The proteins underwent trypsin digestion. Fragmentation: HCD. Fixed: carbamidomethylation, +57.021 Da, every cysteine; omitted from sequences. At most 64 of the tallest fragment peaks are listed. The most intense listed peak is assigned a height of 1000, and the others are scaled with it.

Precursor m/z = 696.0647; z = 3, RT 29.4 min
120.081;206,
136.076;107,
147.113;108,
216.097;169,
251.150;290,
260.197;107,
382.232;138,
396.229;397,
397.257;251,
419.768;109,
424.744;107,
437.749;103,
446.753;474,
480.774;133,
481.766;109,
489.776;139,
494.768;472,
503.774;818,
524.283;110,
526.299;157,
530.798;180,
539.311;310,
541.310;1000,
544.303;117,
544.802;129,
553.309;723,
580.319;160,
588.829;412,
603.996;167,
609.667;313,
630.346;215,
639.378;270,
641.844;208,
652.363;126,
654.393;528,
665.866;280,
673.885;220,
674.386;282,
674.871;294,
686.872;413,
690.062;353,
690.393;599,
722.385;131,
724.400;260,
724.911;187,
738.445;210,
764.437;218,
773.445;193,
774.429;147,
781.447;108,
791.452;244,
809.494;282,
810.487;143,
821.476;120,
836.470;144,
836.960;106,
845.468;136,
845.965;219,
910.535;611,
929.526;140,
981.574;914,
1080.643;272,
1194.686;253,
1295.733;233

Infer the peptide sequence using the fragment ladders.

The precursor ion at m/z 696.0647 carries charge 3+, so its neutral mass is 2085.172 Da.

y ladder, starting at 19.018 for water plus a proton, read from the C-terminus:
y1 147.113: +128.095 = K
y2 260.197: +113.084 = L/I
y3 397.257: +137.060 = H
y4 526.299: +129.042 = E
y5 639.378: +113.079 = L/I
y6 738.445: +99.067 = V
y7 809.494: +71.049 = A
y8 910.535: +101.041 = T
y9 981.574: +71.039 = A
y10 1080.643: +99.069 = V
y11 1194.686: +114.043 = N
y12 1295.733: +101.047 = T
From the end of the y ladder to the whole peptide (MH+): 790.45 = an unread stretch

Take a proton (1.007) as the start and read the b series from the N-terminus:
b? 541.310: +540.303 = an unread stretch
b? 654.393: +113.083 = L/I
b? 791.452: +137.059 = H

That gives <gap 540.303>LHTNVATAVLEHLK; these steps do not settle the rest. L stands for leucine or isoleucine, which have the same mass.

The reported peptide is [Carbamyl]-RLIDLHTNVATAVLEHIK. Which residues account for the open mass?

- [Carbamyl]-RLID: calculated 540.302, observed 540.303
Calculated mass 2085.169 Da; observed 2085.172 Da.

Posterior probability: 0.99
Fragment ions:
147.113: y1
216.097: TN internal
251.150: LH internal
260.197: y2
396.229: b6^2+
397.257: y3
437.749: b7-H2O^2+
446.753: b7^2+
494.768: b8-H2O^2+
503.774: b8^2+
524.283: b4-NH3
526.299: y4
541.310: b4
544.303: b9-H2O^2+
544.802: b9-H2O^2+ isotope
553.309: b9^2+
580.319: b10-NH3^2+
588.829: b10^2+
630.346: b11-H2O^2+
639.378: y5
654.393: b5
665.866: b12-H2O^2+
674.871: b12^2+
690.062: precursor-H2O^3+
690.393: precursor-NH3^3+
724.400: b13^2+
738.445: y6
764.437: y14-H2O^2+
773.445: y14^2+
774.429: b6-NH3
791.452: b6
809.494: y7
836.470: b15-H2O^2+
836.960: b15-NH3^2+
845.468: b15^2+
845.965: b15^2+ isotope
910.535: y8
981.574: y9
1080.643: y10
1194.686: y11
1295.733: y12